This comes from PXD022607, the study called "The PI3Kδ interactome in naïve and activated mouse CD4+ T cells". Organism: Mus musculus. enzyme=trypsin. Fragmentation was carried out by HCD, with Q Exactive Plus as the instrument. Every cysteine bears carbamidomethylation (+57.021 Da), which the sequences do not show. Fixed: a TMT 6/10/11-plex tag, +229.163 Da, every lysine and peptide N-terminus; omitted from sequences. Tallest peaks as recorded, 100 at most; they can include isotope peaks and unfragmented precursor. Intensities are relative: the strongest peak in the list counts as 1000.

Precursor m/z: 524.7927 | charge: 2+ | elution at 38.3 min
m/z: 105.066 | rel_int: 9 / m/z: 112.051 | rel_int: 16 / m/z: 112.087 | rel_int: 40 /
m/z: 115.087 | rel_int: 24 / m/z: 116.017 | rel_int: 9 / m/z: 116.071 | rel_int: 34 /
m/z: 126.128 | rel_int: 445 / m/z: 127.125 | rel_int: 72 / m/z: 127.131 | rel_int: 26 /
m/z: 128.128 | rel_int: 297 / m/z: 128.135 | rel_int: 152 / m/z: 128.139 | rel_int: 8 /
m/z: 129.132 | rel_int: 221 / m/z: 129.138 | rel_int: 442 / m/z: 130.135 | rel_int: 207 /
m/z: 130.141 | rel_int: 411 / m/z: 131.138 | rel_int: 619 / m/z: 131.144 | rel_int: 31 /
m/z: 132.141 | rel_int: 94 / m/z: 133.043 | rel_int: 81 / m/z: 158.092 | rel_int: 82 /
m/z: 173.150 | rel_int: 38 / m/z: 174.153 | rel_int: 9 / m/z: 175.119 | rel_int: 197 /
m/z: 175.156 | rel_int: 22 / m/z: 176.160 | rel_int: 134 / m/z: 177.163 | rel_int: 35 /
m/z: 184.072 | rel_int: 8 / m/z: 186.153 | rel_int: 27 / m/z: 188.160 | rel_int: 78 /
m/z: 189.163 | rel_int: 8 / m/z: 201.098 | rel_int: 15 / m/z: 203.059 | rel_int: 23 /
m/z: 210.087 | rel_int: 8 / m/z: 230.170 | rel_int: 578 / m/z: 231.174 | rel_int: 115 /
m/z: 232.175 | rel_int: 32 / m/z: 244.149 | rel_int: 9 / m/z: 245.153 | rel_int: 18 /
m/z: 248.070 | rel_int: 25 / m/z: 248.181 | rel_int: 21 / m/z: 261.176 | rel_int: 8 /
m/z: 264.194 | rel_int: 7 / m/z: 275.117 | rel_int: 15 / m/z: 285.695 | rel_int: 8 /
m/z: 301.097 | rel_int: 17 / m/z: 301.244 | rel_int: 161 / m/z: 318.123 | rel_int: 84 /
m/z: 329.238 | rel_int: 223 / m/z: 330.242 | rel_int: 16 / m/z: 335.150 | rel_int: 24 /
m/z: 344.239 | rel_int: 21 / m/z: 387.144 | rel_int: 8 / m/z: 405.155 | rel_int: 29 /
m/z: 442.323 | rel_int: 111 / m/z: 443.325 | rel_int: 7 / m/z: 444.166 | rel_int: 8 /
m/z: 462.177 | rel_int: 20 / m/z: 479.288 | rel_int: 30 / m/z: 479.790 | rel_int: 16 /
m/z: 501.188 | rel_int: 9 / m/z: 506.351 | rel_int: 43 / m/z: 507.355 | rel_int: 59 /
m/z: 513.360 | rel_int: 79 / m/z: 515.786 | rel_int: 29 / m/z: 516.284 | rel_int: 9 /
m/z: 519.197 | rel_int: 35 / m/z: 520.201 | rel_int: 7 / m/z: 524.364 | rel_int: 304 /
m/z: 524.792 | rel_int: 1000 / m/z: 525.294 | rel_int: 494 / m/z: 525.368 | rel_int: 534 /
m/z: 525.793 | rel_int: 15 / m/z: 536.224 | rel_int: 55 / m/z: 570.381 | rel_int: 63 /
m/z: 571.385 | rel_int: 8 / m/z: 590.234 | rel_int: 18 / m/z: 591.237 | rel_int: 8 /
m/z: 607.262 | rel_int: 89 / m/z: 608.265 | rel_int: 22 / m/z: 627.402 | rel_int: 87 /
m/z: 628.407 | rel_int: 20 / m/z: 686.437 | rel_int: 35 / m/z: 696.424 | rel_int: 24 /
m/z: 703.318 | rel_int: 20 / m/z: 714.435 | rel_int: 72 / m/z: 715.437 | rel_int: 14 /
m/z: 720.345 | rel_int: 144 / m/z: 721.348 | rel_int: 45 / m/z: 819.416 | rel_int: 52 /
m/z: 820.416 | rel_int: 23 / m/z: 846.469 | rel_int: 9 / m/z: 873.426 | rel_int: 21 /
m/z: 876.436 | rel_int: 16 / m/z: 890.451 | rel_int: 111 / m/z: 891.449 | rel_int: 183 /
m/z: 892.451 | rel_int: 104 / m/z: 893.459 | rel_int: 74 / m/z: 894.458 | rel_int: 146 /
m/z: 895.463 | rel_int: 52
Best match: VLAGGSCR - very high, 99%
Mods: only the fixed ones
Formula: C40[13C]4H78N13[15N]O13S
Monoisotopic mass: 1047.5698 Da
Bond coverage: 7 of 7
Termini: one end was not made by the enzyme
Order not fixed by the main ion series: none
Fragment ions: immonium R-NH3 at 112.087, reporter at 126.128, reporter at 127.125, reporter at 127.131, reporter at 128.128, reporter at 128.135, reporter at 128.139, reporter at 129.132, reporter at 129.138, reporter at 130.135, reporter at 130.141, reporter at 131.138, reporter at 131.144, reporter isotope at 132.141, immonium C(cam) at 133.043, y1-NH3 at 158.092, y1 at 175.119, intact tag at 230.170, intact tag isotope at 231.174, intact tag 2nd isotope at 232.175, internal-SC at 248.070, a1 at 301.244, y2-NH3 at 318.123, b1 at 329.238, b1 isotope at 330.242, y2 at 335.150, y3-NH3 at 405.155, b2 at 442.323, b2 isotope at 443.325, y4-NH3 at 462.177, b3 at 513.360, precursor-H2O++ at 515.786, precursor-H2O++ isotope at 516.284, y5-NH3 at 519.197, y5-NH3 isotope at 520.201, precursor++ at 524.792, precursor++ isotope at 525.294, precursor++ 2nd isotope at 525.793, y5 at 536.224, b4 at 570.381, b4 isotope at 571.385, y6-NH3 at 590.234, y6-NH3 isotope at 591.237, y6 at 607.262, y6 isotope at 608.265, b5 at 627.402, b5 isotope at 628.407, a6 at 686.437, b6-H2O at 696.424, y7-NH3 at 703.318, b6 at 714.435, b6 isotope at 715.437, y7 at 720.345, y7 isotope at 721.348